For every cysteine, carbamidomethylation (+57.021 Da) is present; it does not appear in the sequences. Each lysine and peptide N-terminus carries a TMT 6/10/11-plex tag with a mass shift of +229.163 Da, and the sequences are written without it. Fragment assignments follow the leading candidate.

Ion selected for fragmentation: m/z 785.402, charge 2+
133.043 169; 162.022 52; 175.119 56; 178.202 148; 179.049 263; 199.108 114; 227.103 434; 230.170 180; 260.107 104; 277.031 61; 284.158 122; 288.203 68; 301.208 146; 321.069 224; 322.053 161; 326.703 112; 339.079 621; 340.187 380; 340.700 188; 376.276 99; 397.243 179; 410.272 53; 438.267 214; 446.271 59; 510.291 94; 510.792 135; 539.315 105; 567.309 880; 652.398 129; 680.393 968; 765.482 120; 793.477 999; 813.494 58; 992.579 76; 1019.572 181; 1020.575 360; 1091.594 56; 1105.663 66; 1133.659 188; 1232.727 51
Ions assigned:
- 179.049: y1 +C
- 339.079: y2 +C
- 301.208: b1 +A
- 438.267: b2 +H
- 567.309: b3 +E
- 680.393: b4 +I
- 793.477: b5 +L
- 397.243: b5 2+
- 1019.572: b7 +PE
- 510.291: b7 2+
- 321.069: y2-H2O
- 410.272: a2
- 539.315: a3
- 652.398: a4
- 765.482: a5
- 199.108: internal PE-CO
- 227.103: internal PE
- 260.107: internal VC
- 340.187: internal LPE
- 133.043: immonium C(cam)
- 230.170: tag ion
Candidate sequences:
- AHEILPELVCC (prob. 99%)
Modifications: only the fixed ones | Elemental formula: C65[13C]4H113N16[15N]O20S2 | Monoisotopic mass: 1568.7894 Da | Backbone bonds with an ion: 8 of 10 | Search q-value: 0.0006 | Specificity: one end was not made by the enzyme | Order not fixed by the main ion series: P6-E7, L8-V9

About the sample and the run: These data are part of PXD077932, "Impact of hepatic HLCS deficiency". organism=Mus musculus. Sample details: run type: fraction series; material: liver; genotype: Hlcs floxed; time: 24 h fasted; tmt mix: eGFP-injected control and iCre-injected Hlcs liver knockout; fraction: 1. Digestion enzyme: trypsin. These are HCD spectra acquired on Orbitrap Fusion Lumos.